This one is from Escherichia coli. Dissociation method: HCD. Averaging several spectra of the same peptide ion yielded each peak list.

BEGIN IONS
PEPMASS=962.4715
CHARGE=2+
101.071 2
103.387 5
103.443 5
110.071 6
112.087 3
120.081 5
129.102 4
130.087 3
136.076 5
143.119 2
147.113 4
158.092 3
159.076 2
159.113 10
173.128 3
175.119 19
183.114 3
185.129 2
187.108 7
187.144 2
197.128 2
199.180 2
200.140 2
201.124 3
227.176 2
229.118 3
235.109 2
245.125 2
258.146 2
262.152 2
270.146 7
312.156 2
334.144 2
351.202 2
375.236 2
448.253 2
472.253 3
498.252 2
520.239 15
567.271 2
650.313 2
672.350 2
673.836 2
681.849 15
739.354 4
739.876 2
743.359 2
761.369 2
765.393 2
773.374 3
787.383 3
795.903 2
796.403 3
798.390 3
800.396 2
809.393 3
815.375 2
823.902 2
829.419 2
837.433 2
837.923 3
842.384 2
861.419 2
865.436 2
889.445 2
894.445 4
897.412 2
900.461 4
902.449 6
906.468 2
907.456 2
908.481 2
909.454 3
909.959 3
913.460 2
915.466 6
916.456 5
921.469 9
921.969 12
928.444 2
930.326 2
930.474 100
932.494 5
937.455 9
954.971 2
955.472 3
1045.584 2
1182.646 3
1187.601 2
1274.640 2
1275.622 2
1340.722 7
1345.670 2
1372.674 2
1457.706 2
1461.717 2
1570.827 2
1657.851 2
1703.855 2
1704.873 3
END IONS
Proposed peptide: SVM[+15.9949]IDASHLPFAQNISR with a sodium ion in place of a proton (+21.982 Da) (unlocalised) [99%]
Protein match: D-tagatose-1,6-bisphosphate aldolase subunit GatY (gatY, P0C8J6); Protein positions: 100-116; Species: Escherichia coli
Fragment ions:
imm Q: 101.071
imm H: 110.071
imm R-NH3: 112.087
imm F: 120.081
y1-NH3: 158.092
a2: 159.113
y1: 175.119
b2: 187.108
y2-NH3: 245.125
y2: 262.152
b3-CH4SO: 270.146
b3: 334.144
y3: 375.236
y4-NH3: 472.253
b5-CH4SO: 520.239
y13++: 739.354
y14-NH3++: 787.383
y14++: 795.903
y14++ isotope: 796.403
b8-CH4SO: 815.375
y16-H2O++: 909.959
y8-NH3: 915.466
y8-NH3 isotope: 916.456
b9-CH4SO: 928.444
precursor-CH4SO++: 930.474
y8: 932.494
y9: 1045.584
y10: 1182.646
y12: 1340.722